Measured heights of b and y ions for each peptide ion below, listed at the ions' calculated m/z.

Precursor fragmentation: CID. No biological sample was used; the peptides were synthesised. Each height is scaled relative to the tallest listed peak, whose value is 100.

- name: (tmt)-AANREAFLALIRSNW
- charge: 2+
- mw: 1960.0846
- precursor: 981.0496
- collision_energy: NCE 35
- 301.207 | 4 [b1],
- 372.244 | 4 [b2],
- 486.287 | 8 [b3],
- 495.272 | 2 [b7^2],
- 551.814 | 4 [b8^2],
- 560.319 | 2 [y9^2],
- 562.273 | 6 [y4],
- 587.333 | 14 [b9^2],
- 595.838 | 1 [y10^2],
- 642.388 | 8 [b4],
- 643.875 | 22 [b10^2],
- 660.359 | 4 [y11^2],
- 675.357 | 7 [y5],
- 700.417 | 33 [b11^2],
- 738.410 | 10 [y12^2],
- 771.431 | 13 [b5],
- 778.467 | 39 [b12^2],
- 788.441 | 13 [y6],
- 795.431 | 12 [y13^2],
- 821.983 | 33 [b13^2],
- 830.950 | 37 [y14^2],
- 842.468 | 16 [b6],
- 859.478 | 16 [y7],
- 879.005 | 100 [b14^2],
- 989.537 | 5 [b7],
- 1102.621 | 11 [b8],
- 1119.631 | 11 [y9],
- 1173.658 | 11 [b9],
- 1190.668 | 23 [y10],
- 1286.742 | 13 [b10],
- 1319.711 | 16 [y11],
- 1399.826 | 8 [b11],
- 1475.812 | 1 [y12],
- 1555.927 | 2 [b12],
- 1642.959 | 2 [b13],
- 1660.892 | 2 [y14]
$$$$

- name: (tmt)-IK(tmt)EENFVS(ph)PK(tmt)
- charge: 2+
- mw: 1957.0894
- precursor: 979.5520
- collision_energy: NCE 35
- 343.254 | 2 [b1],
- 376.276 | 13 [y1],
- 473.328 | 100 [y2],
- 500.757 | 2 [y6^2],
- 610.358 | 14 [b6^2],
- 640.327 | 6 [y3],
- 659.892 | 3 [b7^2],
- 700.512 | 5 [b2],
- 739.395 | 3 [y4],
- 743.391 | 6 [b8^2],
- 791.918 | 17 [b9^2],
- 808.428 | 4 [y9^2],
- 829.555 | 9 [b3],
- 886.464 | 8 [y5],
- 958.597 | 14 [b4],
- 1000.507 | 3 [y6],
- 1072.640 | 5 [b5],
- 1219.709 | 10 [b6],
- 1258.592 | 1 [y8],
- 1318.777 | 20 [b7],
- 1485.776 | 4 [b8]
$$$$

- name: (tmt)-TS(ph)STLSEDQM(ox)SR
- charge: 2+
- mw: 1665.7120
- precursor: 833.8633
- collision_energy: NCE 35
- 262.151 | 3 [y2],
- 331.218 | 11 [b1],
- 391.161 | 5 [y6^2],
- 409.186 | 5 [y3],
- 434.677 | 4 [y7^2],
- 491.219 | 5 [y8^2],
- 498.216 | 18 [b2],
- 537.245 | 100 [y4],
- 585.248 | 12 [b3],
- 652.272 | 33 [y5],
- 668.758 | 27 [y11^2],
- 686.296 | 16 [b4],
- 781.315 | 70 [y6],
- 799.380 | 29 [b5],
- 868.346 | 65 [y7],
- 886.412 | 6 [b6],
- 981.431 | 25 [y8],
- 1015.455 | 17 [b7],
- 1082.478 | 16 [y9],
- 1130.482 | 74 [b8],
- 1169.510 | 69 [y10],
- 1258.540 | 11 [b9],
- 1336.509 | 5 [y11],
- 1405.576 | 3 [b10],
- 1492.608 | 7 [b11]
$$$$

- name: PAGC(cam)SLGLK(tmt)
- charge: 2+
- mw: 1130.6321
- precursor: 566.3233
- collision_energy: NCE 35
- 169.097 | 3 [b2],
- 226.119 | 5 [b3],
- 330.236 | 1 [y4^2],
- 373.752 | 1 [y5^2],
- 376.276 | 52 [y1],
- 386.149 | 15 [b4],
- 453.768 | 1 [y6^2],
- 473.181 | 7 [b5],
- 482.278 | 2 [y7^2],
- 489.360 | 21 [y2],
- 517.797 | 5 [y8^2],
- 546.381 | 100 [y3],
- 586.265 | 8 [b6],
- 643.287 | 4 [b7],
- 659.465 | 25 [y4],
- 746.497 | 31 [y5],
- 756.371 | 11 [b8],
- 906.528 | 4 [y6],
- 963.549 | 16 [y7],
- 1034.587 | 3 [y8]
$$$$

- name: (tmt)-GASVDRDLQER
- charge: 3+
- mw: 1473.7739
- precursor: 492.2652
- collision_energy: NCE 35
- 175.119 | 15 [y1],
- 287.192 | 2 [b1],
- 304.162 | 4 [y2],
- 358.229 | 2 [b2],
- 408.720 | 89 [y6^2],
- 432.220 | 9 [y3],
- 445.261 | 13 [b3],
- 466.233 | 68 [y7^2],
- 522.288 | 12 [b8^2],
- 544.329 | 11 [b4],
- 545.304 | 31 [y4],
- 559.283 | 1 [y9^2],
- 586.317 | 38 [b9^2],
- 594.802 | 3 [y10^2],
- 650.838 | 58 [b10^2],
- 659.356 | 100 [b5],
- 660.331 | 62 [y5]
$$$$

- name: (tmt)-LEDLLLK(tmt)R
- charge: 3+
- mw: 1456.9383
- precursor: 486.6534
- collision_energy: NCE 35
- 175.119 | 2 [y1],
- 343.254 | 1 [b1],
- 379.776 | 1 [y4^2],
- 436.318 | 100 [y5^2],
- 472.297 | 5 [b2],
- 493.832 | 3 [y6^2],
- 558.353 | 2 [y7^2],
- 587.324 | 38 [b3],
- 642.421 | 10 [b7^2],
- 700.408 | 5 [b4],
- 813.492 | 3 [b5]
$$$$

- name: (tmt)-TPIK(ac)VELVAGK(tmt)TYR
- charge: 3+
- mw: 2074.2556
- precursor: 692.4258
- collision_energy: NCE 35
- 331.218 | 12 [b1],
- 338.182 | 2 [y2],
- 356.234 | 11 [b4^2],
- 405.768 | 5 [b5^2],
- 427.258 | 2 [y5^2],
- 439.230 | 2 [y3],
- 462.777 | 3 [y6^2],
- 470.289 | 4 [b6^2],
- 512.311 | 5 [y7^2],
- 526.831 | 2 [b7^2],
- 541.355 | 6 [b3],
- 568.853 | 16 [y8^2],
- 576.365 | 2 [b8^2],
- 611.884 | 1 [b9^2],
- 633.374 | 7 [y9^2],
- 640.395 | 1 [b10^2],
- 682.909 | 4 [y10^2],
- 711.460 | 15 [b4],
- 767.961 | 7 [y11^2],
- 796.488 | 2 [y4],
- 810.529 | 7 [b5],
- 819.024 | 7 [b11^2],
- 824.503 | 4 [y12^2],
- 853.509 | 11 [y5],
- 869.548 | 9 [b12^2],
- 873.030 | 100 [y13^2],
- 924.546 | 22 [y6],
- 939.571 | 19 [b6],
- 951.079 | 12 [b13^2],
- 1023.615 | 8 [y7],
- 1052.655 | 4 [b7],
- 1136.699 | 5 [y8],
- 1151.724 | 2 [b8],
- 1222.761 | 1 [b9],
- 1265.741 | 5 [y9],
- 1364.810 | 3 [y10]
$$$$

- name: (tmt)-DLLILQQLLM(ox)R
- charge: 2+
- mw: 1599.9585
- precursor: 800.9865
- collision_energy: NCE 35
- 345.197 | 33 [b1],
- 458.281 | 33 [b2],
- 571.365 | 67 [b3],
- 684.449 | 100 [b4],
- 917.524 | 67 [y7],
- 1030.608 | 33 [y8]
$$$$

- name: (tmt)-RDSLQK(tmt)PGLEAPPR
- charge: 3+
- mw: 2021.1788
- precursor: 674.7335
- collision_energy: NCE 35
- 251.153 | 2 [b2^2],
- 272.172 | 3 [y2],
- 285.156 | 1 [y5^2],
- 341.698 | 1 [y6^2],
- 351.211 | 3 [b4^2],
- 369.224 | 12 [y3],
- 370.208 | 6 [y7^2],
- 386.271 | 15 [b1],
- 415.240 | 2 [b5^2],
- 418.735 | 3 [y8^2],
- 440.262 | 93 [y4],
- 501.298 | 26 [b2],
- 569.304 | 6 [y5],
- 588.330 | 10 [b3],
- 593.869 | 66 [b6^2],
- 597.364 | 17 [y9^2],
- 642.395 | 37 [b7^2],
- 682.388 | 3 [y6],
- 701.414 | 3 [b4],
- 717.935 | 10 [y11^2],
- 727.448 | 22 [b9^2],
- 739.410 | 6 [y7],
- 761.451 | 50 [y12^2],
- 791.969 | 100 [b10^2],
- 818.965 | 32 [y13^2],
- 827.488 | 22 [b11^2],
- 829.473 | 7 [b5],
- 836.462 | 42 [y8],
- 876.014 | 7 [b12^2],
- 924.541 | 53 [b13^2],
- 1186.731 | 2 [b6],
- 1193.720 | 5 [y9]
$$$$

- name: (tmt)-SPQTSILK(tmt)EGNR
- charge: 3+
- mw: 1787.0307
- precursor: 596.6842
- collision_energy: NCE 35
- 175.119 | 4 [y1],
- 289.162 | 14 [y2],
- 317.202 | 37 [b1],
- 346.183 | 43 [y3],
- 416.746 | 4 [y5^2],
- 473.288 | 12 [y6^2],
- 475.226 | 10 [y4],
- 529.830 | 10 [y7^2],
- 542.314 | 12 [b3],
- 573.346 | 8 [y8^2],
- 623.869 | 12 [y9^2],
- 643.361 | 16 [b4],
- 657.413 | 61 [b8^2],
- 687.899 | 2 [y10^2],
- 721.935 | 71 [b9^2],
- 730.393 | 20 [b5],
- 736.425 | 94 [y11^2],
- 750.445 | 8 [b10^2],
- 807.467 | 100 [b11^2],
- 832.484 | 12 [y5],
- 843.477 | 10 [b6],
- 945.568 | 10 [y6],
- 956.561 | 6 [b7],
- 1058.652 | 2 [y7],
- 1145.684 | 2 [y8],
- 1246.732 | 2 [y9]
$$$$

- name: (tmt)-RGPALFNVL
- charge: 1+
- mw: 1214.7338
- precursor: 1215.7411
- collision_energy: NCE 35
- 386.271 | 29 [b1],
- 443.293 | 12 [b2],
- 492.282 | 1 [y4],
- 540.346 | 3 [b3],
- 611.383 | 10 [b4],
- 724.467 | 12 [b5],
- 773.456 | 7 [y7],
- 830.477 | 22 [y8],
- 871.535 | 27 [b6],
- 985.578 | 79 [b7],
- 1084.646 | 100 [b8]
$$$$